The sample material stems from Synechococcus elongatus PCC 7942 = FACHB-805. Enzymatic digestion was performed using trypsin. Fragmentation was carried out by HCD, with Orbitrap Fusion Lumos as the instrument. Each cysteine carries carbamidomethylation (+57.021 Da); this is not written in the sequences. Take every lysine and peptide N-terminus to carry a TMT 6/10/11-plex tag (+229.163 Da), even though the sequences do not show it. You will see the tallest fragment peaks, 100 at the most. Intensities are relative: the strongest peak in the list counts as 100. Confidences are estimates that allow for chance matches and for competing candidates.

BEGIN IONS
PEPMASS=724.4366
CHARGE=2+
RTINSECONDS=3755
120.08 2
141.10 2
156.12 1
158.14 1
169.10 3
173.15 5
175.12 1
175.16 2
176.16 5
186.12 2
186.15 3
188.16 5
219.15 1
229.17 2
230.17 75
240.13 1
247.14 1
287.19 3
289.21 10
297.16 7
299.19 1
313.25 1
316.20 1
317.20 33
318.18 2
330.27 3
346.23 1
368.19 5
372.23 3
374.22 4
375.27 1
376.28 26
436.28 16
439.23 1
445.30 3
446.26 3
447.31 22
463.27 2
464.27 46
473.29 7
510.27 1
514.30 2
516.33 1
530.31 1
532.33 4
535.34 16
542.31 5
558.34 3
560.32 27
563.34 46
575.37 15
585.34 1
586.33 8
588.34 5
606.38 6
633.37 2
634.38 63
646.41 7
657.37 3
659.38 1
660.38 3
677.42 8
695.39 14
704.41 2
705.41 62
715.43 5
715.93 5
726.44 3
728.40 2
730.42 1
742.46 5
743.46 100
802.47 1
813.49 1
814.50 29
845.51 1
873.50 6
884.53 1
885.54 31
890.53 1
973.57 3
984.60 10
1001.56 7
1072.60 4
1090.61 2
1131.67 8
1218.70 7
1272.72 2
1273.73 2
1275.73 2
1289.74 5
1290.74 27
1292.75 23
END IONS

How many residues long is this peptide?
A total of 10 residues.

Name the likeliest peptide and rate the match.
SFVAAPAQAK
Match probability: 99%
Also possible: none found

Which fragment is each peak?
120.08 imm F | 141.10 internal AP-28 | 169.10 internal AP | 219.15 internal FV-28 | 230.17 tag ion | 240.13 internal AAP | 247.14 internal FV | 289.21 a1 | 297.16 internal PAQ | 317.20 b1 | 318.18 internal FVA | 368.19 internal APAQ | 372.23 y5^2 | 376.28 y1 | 436.28 a2 | 446.26 b2-18 | 447.31 y2 | 464.27 b2 | 535.34 a3 | 558.34 y3-17 | 563.34 b3 | 575.37 y3 | 606.38 a4 | 634.38 b4 | 646.41 y4 | 677.42 a5 | 705.41 b5 | 715.43 parent-18^2 | 715.93 parent-17^2 | 726.44 y5-17 | 743.46 y5 | 802.47 b6 | 814.50 y6 | 845.51 a7 | 873.50 b7 | 885.54 y7 | 973.57 a8 | 984.60 y8 | 1001.56 b8 | 1072.60 b9 | 1131.67 y9

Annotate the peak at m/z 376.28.
The ion y1 accounts for m/z 376.28: the last residue (K), charge 1+.